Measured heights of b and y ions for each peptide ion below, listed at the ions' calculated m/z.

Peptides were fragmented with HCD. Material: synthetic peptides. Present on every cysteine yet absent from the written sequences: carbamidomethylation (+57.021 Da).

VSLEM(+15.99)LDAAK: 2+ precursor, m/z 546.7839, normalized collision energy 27
	147.1128 = 45 <y1>
	187.1077 = 59 <b2>
	218.1499 = 12 <y2>
	289.1870 = 11 <y3>
	300.1918 = 8 <b3>
	404.2140 = 13 <y4>
	429.2344 = 7 <b4>
	453.7337 = 99 <y8^2>
	497.2497 = 56 <y9^2>
	517.2980 = 21 <y5>
	664.3334 = 57 <y6>
	793.3760 = 100 <y7>
	906.4601 = 73 <y8>
	993.4921 = 82 <y9>

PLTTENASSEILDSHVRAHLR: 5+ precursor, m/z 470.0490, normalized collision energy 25
	175.1190 = 5 <y1>
	211.1441 = 10 <b2>
	312.1918 = 9 <b3>
	325.8580 = 14 <y8^3>
	326.7037 = 2 <y5^2>
	376.2379 = 4 <y6^2>
	401.8950 = 14 <y10^3>
	413.2395 = 10 <b4>
	439.5897 = 21 <y11^3>
	444.7674 = 5 <y7^2>
	482.6039 = 9 <y12^3>
	488.2834 = 26 <y8^2>
	511.6146 = 37 <y13^3>
	540.6252 = 35 <y14^3>
	542.2820 = 22 <b5>
	545.7969 = 54 <y9^2>
	564.3043 = 5 <y15^3>
	602.3389 = 100 <y10^2>
	656.3250 = 31 <b6>
	658.8809 = 65 <y11^2>
	723.4022 = 23 <y12^2>
	727.3621 = 8 <b7>
	766.9182 = 5 <y13^2>
	810.4343 = 7 <y14^2>

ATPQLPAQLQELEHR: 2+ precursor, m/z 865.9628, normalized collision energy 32
	173.0921 = 1 <b2>
	175.1190 = 4 <y1>
	312.1779 = 8 <y2>
	398.2034 = 4 <b4>
	441.2205 = 3 <y3>
	511.2875 = 4 <b5>
	554.3045 = 4 <y4>
	562.2964 = 1 <y9^2>
	608.3402 = 1 <b6>
	610.8228 = 12 <y10^2>
	667.3647 = 10 <y11^2>
	683.3471 = 3 <y5>
	731.3940 = 1 <y12^2>
	779.9205 = 17 <y13^2>
	811.4057 = 5 <y6>
	830.4443 = 1 <y14^2>
	924.4897 = 6 <y7>
	1052.5483 = 5 <y8>
	1123.5854 = 5 <y9>
	1220.6382 = 100 <y10>
	1333.7223 = 12 <y11>
	1461.7809 = 2 <y12>
	1558.8336 = 2 <y13>

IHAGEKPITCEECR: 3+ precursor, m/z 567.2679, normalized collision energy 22
	251.1503 = 32 <b2>
	322.1874 = 8 <b3>
	335.1496 = 3 <y2>
	367.2032 = 1 <b7^2>
	377.1364 = 1 <y5^2>
	379.2088 = 1 <b4>
	423.7452 = 3 <b8^2>
	427.6602 = 1 <y6^2>
	464.1922 = 1 <y3>
	474.2691 = 2 <b9^2>
	508.2514 = 1 <b5>
	532.7286 = 3 <y8^2>
	554.2844 = 1 <b10^2>
	593.2348 = 1 <y4>
	596.7761 = 2 <y9^2>
	618.8057 = 1 <b11^2>
	636.3464 = 1 <b6>
	661.2974 = 1 <y10^2>
	683.3270 = 4 <b12^2>
	689.8081 = 19 <y11^2>
	725.3267 = 100 <y12^2>
	753.2654 = 2 <y5>
	763.3423 = 1 <b13^2>
	793.8561 = 2 <y13^2>
	846.4832 = 1 <b8>
	854.3131 = 3 <y6>
	947.5309 = 1 <b9>
	967.3972 = 1 <y7>
	1064.4500 = 3 <y8>

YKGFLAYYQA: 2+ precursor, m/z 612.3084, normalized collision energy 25
	218.1135 = 64 <y2>
	292.1656 = 19 <b2>
	340.6920 = 1 <b6^2>
	349.1870 = 2 <b3>
	381.1768 = 35 <y3>
	422.2236 = 14 <b7^2>
	496.2554 = 10 <b4>
	503.7553 = 16 <b8^2>
	544.2402 = 13 <y4>
	567.7845 = 18 <b9^2>
	609.3395 = 28 <b5>
	615.2773 = 8 <y5>
	680.3766 = 48 <b6>
	728.3614 = 3 <y6>
	843.4399 = 100 <b7>
	875.4298 = 1 <y7>
	932.4512 = 2 <y8>
	1006.5033 = 53 <b8>
	1060.5463 = 1 <y9>
	1134.5619 = 5 <b9>

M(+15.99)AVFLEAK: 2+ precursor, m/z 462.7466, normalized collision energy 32
	147.1128 = 32 <y1>
	218.1499 = 84 <y2>
	219.0798 = 52 <b2>
	304.1761 = 1 <y5^2>
	318.1482 = 37 <b3>
	347.1925 = 29 <y3>
	353.7103 = 1 <y6^2>
	460.2766 = 42 <y4>
	465.2166 = 4 <b4>
	578.3007 = 1 <b5>
	607.3450 = 100 <y5>
	706.4134 = 60 <y6>
	777.4505 = 27 <y7>

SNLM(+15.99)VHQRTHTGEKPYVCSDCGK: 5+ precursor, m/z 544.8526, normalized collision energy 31
	147.1128 = 17 <y1>
	202.0822 = 87 <b2>
	204.1343 = 16 <y2>
	315.1663 = 6 <b3>
	363.6309 = 9 <y6^2>
	364.1649 = 68 <y3>
	413.1651 = 5 <y7^2>
	479.1919 = 17 <y4>
	543.2231 = 35 <y9^2>
	561.2701 = 15 <b5>
	566.2239 = 54 <y5>
	607.2706 = 13 <y10^2>
	632.2893 = 13 <y16^3>
	674.9755 = 35 <y17^3>
	700.3027 = 18 <y12^2>
	720.6618 = 30 <y18^3>
	726.2545 = 100 <y6>
	750.8265 = 19 <y13^2>
	753.6846 = 24 <y19^3>
	754.3572 = 39 <b13^2>
	802.6964 = 16 <y20^3>
	825.3229 = 37 <y7>
	988.3863 = 11 <y8>
	1085.4391 = 25 <y9>

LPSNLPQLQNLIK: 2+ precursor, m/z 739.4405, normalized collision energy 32
	147.1128 = 9 <y1>
	211.1441 = 9 <b2>
	260.1969 = 6 <y2>
	298.1761 = 4 <b3>
	373.2809 = 3 <y3>
	412.2191 = 38 <b4>
	477.2926 = 10 <y8^2>
	487.3239 = 7 <y4>
	525.3031 = 19 <b5>
	533.8346 = 2 <y9^2>
	615.3824 = 6 <y5>
	622.3559 = 1 <b6>
	682.8984 = 18 <y12^2>
	728.4665 = 7 <y6>
	750.4145 = 4 <b7>
	856.5251 = 4 <y7>
	863.4985 = 3 <b8>
	953.5778 = 100 <y8>
	991.5571 = 3 <b9>
	1066.6619 = 9 <y9>
	1105.6000 = 5 <b10>
	1180.7048 = 6 <y10>
	1218.6841 = 3 <b11>
	1267.7368 = 16 <y11>
	1331.7682 = 1 <b12>
	1364.7897 = 2 <y12>

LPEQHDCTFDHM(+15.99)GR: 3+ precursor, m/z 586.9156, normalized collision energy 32
	175.1190 = 15 <y1>
	211.1441 = 24 <b2>
	232.1404 = 17 <y2>
	258.6210 = 25 <y4^2>
	316.1345 = 10 <y5^2>
	340.1867 = 8 <b3>
	379.1758 = 18 <y3>
	440.6845 = 8 <b7^2>
	516.2347 = 46 <y4>
	520.2078 = 18 <y8^2>
	631.2617 = 32 <y5>
	646.2508 = 66 <y10^2>
	710.2801 = 17 <y11^2>
	720.3311 = 9 <b6>
	774.8013 = 60 <y12^2>
	778.3301 = 20 <y6>
	823.3278 = 100 <y13^2>
	879.3777 = 10 <y7>
	1039.4084 = 15 <y8>
	1154.4353 = 13 <y9>
	1243.5048 = 12 <b10>

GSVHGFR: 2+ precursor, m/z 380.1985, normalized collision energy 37
	145.0608 = 4 <b2>
	175.1190 = 100 <y1>
	258.6375 = 61 <y4^2>
	322.1874 = 20 <y2>
	379.2088 = 85 <y3>
	516.2678 = 48 <y4>
	615.3362 = 5 <y5>

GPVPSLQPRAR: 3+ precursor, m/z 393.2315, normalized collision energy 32
	155.0815 = 43 <b2>
	175.1190 = 5 <y1>
	246.1561 = 1 <y2>
	250.1586 = 1 <y4^2>
	254.1499 = 2 <b3>
	314.1879 = 1 <y5^2>
	370.7299 = 4 <y6^2>
	402.2572 = 1 <y3>
	414.2459 = 12 <y7^2>
	462.7723 = 100 <y8^2>
	499.3099 = 6 <y4>
	512.3065 = 9 <y9^2>
	627.3685 = 2 <y5>
	679.3774 = 1 <b7>
	740.4526 = 1 <y6>
	827.4846 = 3 <y7>
	924.5374 = 1 <y8>

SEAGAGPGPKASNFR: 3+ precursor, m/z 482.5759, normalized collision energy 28
	175.1190 = 4 <y1>
	217.0819 = 26 <b2>
	288.1190 = 1 <b3>
	410.2272 = 1 <y7^2>
	438.7379 = 1 <y8^2>
	487.2643 = 11 <y9^2>
	515.7751 = 14 <y10^2>
	523.2623 = 1 <y4>
	551.2936 = 10 <y11^2>
	579.8044 = 41 <y12^2>
	594.2994 = 4 <y5>
	615.3229 = 100 <y13^2>
	679.8442 = 3 <y14^2>
	819.4471 = 3 <y7>
	876.4686 = 2 <y8>
	973.5214 = 1 <y9>

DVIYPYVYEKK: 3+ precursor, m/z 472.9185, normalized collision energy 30
	147.1128 = 9 <y1>
	215.1026 = 30 <b2>
	275.2078 = 14 <y2>
	284.1605 = 2 <y4^2>
	328.1867 = 6 <b3>
	404.2504 = 5 <y3>
	415.2263 = 3 <y6^2>
	463.7527 = 100 <y7^2>
	491.2500 = 1 <b4>
	545.2844 = 27 <y8^2>
	567.3137 = 22 <y4>
	588.3028 = 2 <b5>
	601.8264 = 2 <y9^2>
	666.3821 = 23 <y5>
	829.4454 = 21 <y6>
	926.4982 = 74 <y7>
	1089.5615 = 3 <y8>